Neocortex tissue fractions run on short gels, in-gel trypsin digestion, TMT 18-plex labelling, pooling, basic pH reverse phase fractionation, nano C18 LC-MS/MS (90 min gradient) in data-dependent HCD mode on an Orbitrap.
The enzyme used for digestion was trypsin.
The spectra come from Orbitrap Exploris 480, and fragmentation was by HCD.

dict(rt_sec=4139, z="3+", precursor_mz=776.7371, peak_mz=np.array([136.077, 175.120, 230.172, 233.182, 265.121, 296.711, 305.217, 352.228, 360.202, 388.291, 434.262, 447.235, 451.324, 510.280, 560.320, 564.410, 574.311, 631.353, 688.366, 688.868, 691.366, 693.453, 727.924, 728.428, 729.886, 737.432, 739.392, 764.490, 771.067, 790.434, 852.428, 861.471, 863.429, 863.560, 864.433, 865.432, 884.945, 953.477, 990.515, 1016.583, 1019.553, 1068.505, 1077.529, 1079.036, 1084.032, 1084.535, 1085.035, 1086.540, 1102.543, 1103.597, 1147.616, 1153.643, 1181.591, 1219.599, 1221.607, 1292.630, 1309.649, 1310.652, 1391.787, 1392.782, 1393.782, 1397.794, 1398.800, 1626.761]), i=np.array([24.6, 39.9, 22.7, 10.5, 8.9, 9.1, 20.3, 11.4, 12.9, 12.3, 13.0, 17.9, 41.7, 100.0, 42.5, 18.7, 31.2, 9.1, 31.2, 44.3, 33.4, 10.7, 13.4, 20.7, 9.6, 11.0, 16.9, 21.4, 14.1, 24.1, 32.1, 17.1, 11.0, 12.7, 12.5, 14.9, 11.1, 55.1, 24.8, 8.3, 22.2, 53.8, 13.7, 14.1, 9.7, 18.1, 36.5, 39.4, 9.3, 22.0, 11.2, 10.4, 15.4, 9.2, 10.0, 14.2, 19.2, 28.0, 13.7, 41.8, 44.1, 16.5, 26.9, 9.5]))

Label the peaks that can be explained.
immonium Y	136.077
y1	175.120
internal TY	265.121
tag ion	305.217
b3²⁺	352.228
y4	360.202
y5	447.235
b7²⁺	510.280
y6	560.320
b8²⁺	574.311
b10²⁺	688.366
b10²⁺ isotope	688.868
b11-H2O²⁺	729.886
precursor-NH3³⁺	771.067
y8	852.428
b13²⁺	884.945
y9	953.477
b7	1019.553
y10	1068.505
b8	1147.616
y11	1181.591
y12-NH3	1292.630
y12	1309.649
y12 isotope	1310.652

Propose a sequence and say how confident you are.
(tmtpro)-RIEGSGDQIDTYELSGGAR [0.99]